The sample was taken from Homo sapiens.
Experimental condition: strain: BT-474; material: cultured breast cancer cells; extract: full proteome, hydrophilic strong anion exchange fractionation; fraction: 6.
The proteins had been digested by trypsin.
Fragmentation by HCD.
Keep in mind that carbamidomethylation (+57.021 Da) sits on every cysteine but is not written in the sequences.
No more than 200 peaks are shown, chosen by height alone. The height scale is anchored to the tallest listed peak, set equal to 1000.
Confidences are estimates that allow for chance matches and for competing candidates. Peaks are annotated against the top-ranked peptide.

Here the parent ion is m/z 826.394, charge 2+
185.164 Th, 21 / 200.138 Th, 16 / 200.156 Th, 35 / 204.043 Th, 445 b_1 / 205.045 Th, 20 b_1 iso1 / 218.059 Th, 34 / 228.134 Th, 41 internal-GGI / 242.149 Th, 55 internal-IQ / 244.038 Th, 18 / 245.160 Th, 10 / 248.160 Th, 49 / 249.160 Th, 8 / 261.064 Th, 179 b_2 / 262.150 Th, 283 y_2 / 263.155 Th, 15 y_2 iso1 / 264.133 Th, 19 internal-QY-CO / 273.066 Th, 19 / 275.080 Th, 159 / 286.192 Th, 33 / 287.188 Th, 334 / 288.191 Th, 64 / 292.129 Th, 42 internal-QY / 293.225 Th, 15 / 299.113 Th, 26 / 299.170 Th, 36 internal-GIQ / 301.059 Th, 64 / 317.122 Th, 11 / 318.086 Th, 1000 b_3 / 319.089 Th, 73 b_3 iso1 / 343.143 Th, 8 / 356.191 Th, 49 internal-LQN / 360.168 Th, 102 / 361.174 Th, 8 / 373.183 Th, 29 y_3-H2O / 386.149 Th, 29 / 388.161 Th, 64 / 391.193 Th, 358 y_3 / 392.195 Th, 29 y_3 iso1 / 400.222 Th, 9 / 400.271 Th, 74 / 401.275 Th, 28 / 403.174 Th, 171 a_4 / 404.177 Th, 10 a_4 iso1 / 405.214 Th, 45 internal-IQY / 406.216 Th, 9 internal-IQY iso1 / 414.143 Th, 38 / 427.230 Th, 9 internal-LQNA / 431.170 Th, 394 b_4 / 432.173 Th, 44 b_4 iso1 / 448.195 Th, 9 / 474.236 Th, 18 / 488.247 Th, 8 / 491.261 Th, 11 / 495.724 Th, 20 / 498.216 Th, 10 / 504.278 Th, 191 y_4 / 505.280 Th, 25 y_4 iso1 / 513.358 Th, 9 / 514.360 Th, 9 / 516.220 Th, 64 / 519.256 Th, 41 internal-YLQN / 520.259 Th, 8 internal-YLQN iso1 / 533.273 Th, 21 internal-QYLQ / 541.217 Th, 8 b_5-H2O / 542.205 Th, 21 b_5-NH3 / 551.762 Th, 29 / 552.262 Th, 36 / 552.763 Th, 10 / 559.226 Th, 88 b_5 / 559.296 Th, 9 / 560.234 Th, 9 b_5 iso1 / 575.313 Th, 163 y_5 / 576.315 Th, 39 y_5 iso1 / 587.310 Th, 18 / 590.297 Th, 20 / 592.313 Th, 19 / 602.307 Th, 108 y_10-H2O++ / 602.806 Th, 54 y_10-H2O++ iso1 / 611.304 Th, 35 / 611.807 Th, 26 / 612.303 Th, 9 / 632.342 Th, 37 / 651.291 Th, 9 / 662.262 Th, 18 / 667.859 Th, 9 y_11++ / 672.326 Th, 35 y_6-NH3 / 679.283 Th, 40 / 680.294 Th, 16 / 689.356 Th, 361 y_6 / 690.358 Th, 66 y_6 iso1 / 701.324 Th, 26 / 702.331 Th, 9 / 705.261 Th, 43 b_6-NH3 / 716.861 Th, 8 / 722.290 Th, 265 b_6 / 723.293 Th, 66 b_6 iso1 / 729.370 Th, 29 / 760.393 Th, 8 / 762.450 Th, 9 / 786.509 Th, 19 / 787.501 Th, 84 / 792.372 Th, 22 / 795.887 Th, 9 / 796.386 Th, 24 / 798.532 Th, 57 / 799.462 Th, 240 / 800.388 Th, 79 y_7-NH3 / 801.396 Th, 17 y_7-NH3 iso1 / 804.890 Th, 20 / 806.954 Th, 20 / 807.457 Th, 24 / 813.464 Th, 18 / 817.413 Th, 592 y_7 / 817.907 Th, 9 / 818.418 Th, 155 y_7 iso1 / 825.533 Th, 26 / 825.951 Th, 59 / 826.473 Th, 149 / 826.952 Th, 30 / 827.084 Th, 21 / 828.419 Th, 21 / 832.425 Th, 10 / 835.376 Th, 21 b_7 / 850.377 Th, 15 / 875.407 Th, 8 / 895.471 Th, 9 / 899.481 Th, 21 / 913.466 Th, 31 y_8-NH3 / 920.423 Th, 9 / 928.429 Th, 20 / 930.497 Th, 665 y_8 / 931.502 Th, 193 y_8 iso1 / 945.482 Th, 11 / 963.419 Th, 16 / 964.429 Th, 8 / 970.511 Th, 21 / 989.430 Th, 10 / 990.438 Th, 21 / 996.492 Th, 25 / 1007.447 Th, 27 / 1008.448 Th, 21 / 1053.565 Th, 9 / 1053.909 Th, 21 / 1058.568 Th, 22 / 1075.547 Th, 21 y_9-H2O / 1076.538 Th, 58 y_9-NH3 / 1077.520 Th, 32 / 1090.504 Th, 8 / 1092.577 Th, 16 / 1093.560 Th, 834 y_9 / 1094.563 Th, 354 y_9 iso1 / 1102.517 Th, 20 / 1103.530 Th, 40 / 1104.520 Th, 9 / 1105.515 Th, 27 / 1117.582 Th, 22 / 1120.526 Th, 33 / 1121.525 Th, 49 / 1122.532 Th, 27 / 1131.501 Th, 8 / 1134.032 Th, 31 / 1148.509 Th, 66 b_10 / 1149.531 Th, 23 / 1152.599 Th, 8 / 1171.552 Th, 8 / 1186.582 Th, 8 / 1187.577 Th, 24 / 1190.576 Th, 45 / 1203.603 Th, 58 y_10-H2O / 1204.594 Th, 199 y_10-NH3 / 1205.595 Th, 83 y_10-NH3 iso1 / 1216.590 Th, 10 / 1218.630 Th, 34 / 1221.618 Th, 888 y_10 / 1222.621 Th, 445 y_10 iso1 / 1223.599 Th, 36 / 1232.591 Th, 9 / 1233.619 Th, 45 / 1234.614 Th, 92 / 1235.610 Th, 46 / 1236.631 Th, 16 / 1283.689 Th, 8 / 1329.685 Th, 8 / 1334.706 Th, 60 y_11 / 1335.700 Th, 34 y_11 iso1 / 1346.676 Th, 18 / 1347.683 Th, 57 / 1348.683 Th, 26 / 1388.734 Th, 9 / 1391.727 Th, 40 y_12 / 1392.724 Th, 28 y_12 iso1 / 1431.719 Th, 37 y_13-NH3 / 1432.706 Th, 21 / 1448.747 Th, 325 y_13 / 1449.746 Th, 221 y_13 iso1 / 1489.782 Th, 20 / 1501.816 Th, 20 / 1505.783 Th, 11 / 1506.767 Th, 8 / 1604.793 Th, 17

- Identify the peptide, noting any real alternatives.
  [+43.0058]-CGGIQYLQNAIESR (confident, 99%)